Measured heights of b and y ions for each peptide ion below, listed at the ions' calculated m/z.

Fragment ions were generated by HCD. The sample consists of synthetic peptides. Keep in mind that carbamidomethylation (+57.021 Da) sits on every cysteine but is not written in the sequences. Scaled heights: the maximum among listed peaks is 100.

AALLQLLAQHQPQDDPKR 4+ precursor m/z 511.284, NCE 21
- 143.081, int 26 = b2
- 175.119, int 1 = y1
- 200.637, int 12 = y3++
- 256.166, int 31 = b3
- 258.150, int 1 = y4++
- 369.250, int 9 = b4
- 374.188, int 2 = y9+++
- 400.267, int 3 = y3
- 416.874, int 1 = y10+++
- 428.220, int 4 = y7++
- 440.553, int 16 = y11+++
- 478.248, int 15 = y12+++
- 497.308, int 3 = b5
- 515.294, int 2 = y4
- 515.943, int 29 = y13+++
- 558.629, int 67 = y14+++
- 560.778, int 4 = y9++
- 596.323, int 100 = y15+++
- 610.392, int 3 = b6
- 624.808, int 3 = y10++
- 630.321, int 1 = y5
- 634.018, int 92 = y16+++
- 657.697, int 14 = y17+++
- 660.326, int 13 = y11++
- 716.868, int 12 = y12++
- 723.476, int 2 = b7
- 764.418, int 1 = b14++
- 773.410, int 17 = y13++
- 821.931, int 1 = b15++
- 837.440, int 7 = y14++
- 855.432, int 2 = y7
- 893.982, int 1 = y15++

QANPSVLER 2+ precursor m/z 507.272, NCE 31
- 175.119, int 13 = y1
- 200.103, int 18 = b2
- 304.162, int 7 = y2
- 314.146, int 8 = b3
- 350.703, int 42 = y6++
- 407.725, int 1 = y7++
- 417.246, int 25 = y3
- 516.314, int 16 = y4
- 603.346, int 24 = y5
- 700.399, int 100 = y6
- 814.442, int 55 = y7
- 839.426, int 8 = b8
- 885.479, int 12 = y8

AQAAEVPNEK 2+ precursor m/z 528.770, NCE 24
- 147.113, int 1 = y1
- 200.103, int 68 = b2
- 271.140, int 28 = b3
- 276.155, int 1 = y2
- 342.177, int 8 = b4
- 390.198, int 1 = y3
- 393.703, int 1 = y7++
- 429.222, int 1 = y8++
- 471.220, int 5 = b5
- 487.251, int 32 = y4
- 493.251, int 5 = y9++
- 570.288, int 6 = b6
- 586.320, int 15 = y5
- 667.341, int 1 = b7
- 715.362, int 20 = y6
- 786.399, int 34 = y7
- 857.436, int 100 = y8
- 910.427, int 1 = b9

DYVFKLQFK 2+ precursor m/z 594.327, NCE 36
- 147.113, int 16 = y1
- 279.098, int 100 = b2
- 294.181, int 28 = y2
- 332.213, int 3 = y5++
- 378.166, int 21 = b3
- 405.747, int 12 = y6++
- 422.240, int 20 = y3
- 455.281, int 9 = y7++
- 525.234, int 3 = b4
- 535.324, int 47 = y4
- 536.813, int 3 = y8++
- 653.329, int 1 = b5
- 663.419, int 38 = y5
- 766.413, int 5 = b6
- 810.487, int 72 = y6
- 894.472, int 3 = b7
- 909.556, int 26 = y7

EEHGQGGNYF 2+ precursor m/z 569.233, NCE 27
- 166.086, int 53 = y1
- 259.092, int 1 = b2
- 329.150, int 27 = y2
- 348.141, int 1 = b7++
- 396.151, int 9 = b3
- 405.162, int 11 = b8++
- 443.193, int 1 = y3
- 453.173, int 3 = b4
- 486.694, int 18 = b9++
- 557.235, int 1 = y5
- 581.231, int 12 = b5
- 638.253, int 6 = b6
- 695.274, int 11 = b7
- 809.317, int 100 = b8
- 879.374, int 1 = y8
- 972.381, int 47 = b9

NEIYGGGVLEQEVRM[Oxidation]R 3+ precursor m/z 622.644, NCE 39
- 175.119, int 21 = y1
- 244.093, int 100 = b2
- 289.166, int 2 = y4++
- 357.177, int 31 = b3
- 417.716, int 5 = y6++
- 478.255, int 1 = y3
- 482.237, int 1 = y7++
- 538.779, int 1 = y8++
- 577.324, int 2 = y4
- 588.314, int 1 = y9++
- 616.824, int 1 = y10++
- 645.335, int 4 = y11++
- 673.846, int 14 = y12++
- 706.366, int 2 = y5
- 755.378, int 16 = y13++
- 811.920, int 4 = y14++
- 834.425, int 1 = y6
- 963.468, int 1 = y7
- 1289.663, int 3 = y11
- 1346.685, int 1 = y12

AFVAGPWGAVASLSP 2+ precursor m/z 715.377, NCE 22
- 116.071, int 100 = y1
- 203.103, int 95 = y2
- 219.113, int 21 = b2
- 316.187, int 3 = y3
- 318.181, int 32 = b3
- 389.218, int 20 = b4
- 403.219, int 4 = y4
- 446.240, int 14 = b5
- 474.256, int 4 = y5
- 573.324, int 4 = y6
- 644.361, int 3 = y7
- 701.383, int 7 = y8
- 729.372, int 8 = b7
- 857.430, int 13 = b9
- 956.499, int 16 = b10
- 984.515, int 11 = y10
- 1027.536, int 22 = b11
- 1041.536, int 13 = y11
- 1112.573, int 8 = y12
- 1114.568, int 14 = b12
- 1227.652, int 23 = b13
- 1314.684, int 43 = b14

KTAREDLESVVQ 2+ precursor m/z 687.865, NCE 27
- 147.076, int 78 = y1
- 246.145, int 65 = y2
- 472.246, int 10 = b8++
- 515.762, int 33 = b9++
- 565.296, int 100 = b10++
- 614.830, int 78 = b11++
- 701.358, int 8 = b6
- 943.484, int 13 = b8
- 1030.516, int 10 = b9
- 1129.585, int 45 = b10
- 1228.653, int 32 = b11
- 1246.627, int 8 = y11

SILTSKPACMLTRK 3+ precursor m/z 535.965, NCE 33
- 147.113, int 16 = y1
- 201.123, int 45 = b2
- 314.207, int 3 = b3
- 404.262, int 5 = y3
- 440.231, int 4 = y7++
- 488.757, int 23 = y8++
- 517.346, int 6 = y4
- 552.804, int 16 = y9++
- 596.320, int 20 = y10++
- 646.844, int 55 = y11++
- 648.386, int 7 = y5
- 652.341, int 4 = b12++
- 703.386, int 100 = y12++
- 730.392, int 3 = b13++
- 808.417, int 6 = y6
- 879.454, int 8 = y7
- 958.503, int 3 = b9
- 976.507, int 76 = y8
- 1104.602, int 3 = y9
- 1191.634, int 2 = y10

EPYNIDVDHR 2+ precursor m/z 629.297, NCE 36
- 175.119, int 29 = y1
- 227.103, int 2 = b2
- 312.178, int 100 = y2
- 427.205, int 6 = y3
- 526.273, int 17 = y4
- 641.300, int 38 = y5
- 754.384, int 15 = y6
- 868.427, int 19 = y7
- 1031.490, int 12 = y8

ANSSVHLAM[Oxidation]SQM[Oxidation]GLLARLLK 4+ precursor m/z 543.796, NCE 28
- 147.113, int 15 = y1
- 186.087, int 31 = b2
- 187.144, int 2 = y3++
- 260.197, int 4 = y2
- 273.119, int 2 = b3
- 357.255, int 2 = y6++
- 442.308, int 3 = y8++
- 515.826, int 16 = y9++
- 526.302, int 2 = y14+++
- 571.988, int 25 = y15+++
- 579.855, int 2 = y10++
- 600.419, int 12 = y5
- 605.011, int 12 = y16+++
- 623.371, int 13 = y11++
- 634.022, int 20 = y17+++
- 663.032, int 100 = y18+++
- 696.889, int 12 = y12++
- 701.047, int 35 = y19+++
- 713.503, int 22 = y6
- 732.407, int 14 = y13++
- 788.949, int 17 = y14++
- 857.479, int 7 = y15++
- 883.609, int 11 = y8